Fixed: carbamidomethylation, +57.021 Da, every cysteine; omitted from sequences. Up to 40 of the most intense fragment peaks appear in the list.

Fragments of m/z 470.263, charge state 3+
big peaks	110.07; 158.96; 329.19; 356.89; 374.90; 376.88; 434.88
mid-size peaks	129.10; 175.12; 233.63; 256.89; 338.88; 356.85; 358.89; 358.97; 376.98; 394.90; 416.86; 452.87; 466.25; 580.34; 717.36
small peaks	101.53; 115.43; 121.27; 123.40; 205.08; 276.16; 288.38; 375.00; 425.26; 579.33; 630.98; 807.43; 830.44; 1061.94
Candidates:
  KQM(ox)VVDILHPGR - confident
Modified residues: oxidation on M3
Chemical formula: C61H105N19O17S
Theoretical neutral mass: 1407.7657 Da
Intensity explained: 27%
Bonds covered: 6 of 11
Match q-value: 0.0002
Source protein: 40S ribosomal protein S24 (BJF96_g5231, A0A2J8E0P6)
Taxon: Verticillium dahliae
Observed mass: 1407.767 Da
Order not shown by the fragments: K1-V5, P10-G11
Peak identities: 329.19 = y3, 110.07 = Imm-H, 466.25 = y4, 233.63 = y4++, 175.12 = y1, 717.36 = b6, 579.33 = y5, 830.44 = b7, 807.43 = y7

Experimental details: Sample source (organism): Verticillium dahliae JR2. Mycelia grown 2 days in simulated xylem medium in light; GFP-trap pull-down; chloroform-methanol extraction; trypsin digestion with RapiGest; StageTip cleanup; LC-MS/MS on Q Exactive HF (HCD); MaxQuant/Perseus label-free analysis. Sample conditions: strain: JR2; material: mycelium; medium: simulated xylem medium; time: 2 days; extract: GFP pull-down eluate. The protease used was trypsin. Spectra were acquired on Q Exactive HF. Where isotope peaks gave a fragment's charge, it was converted to its singly charged m/z.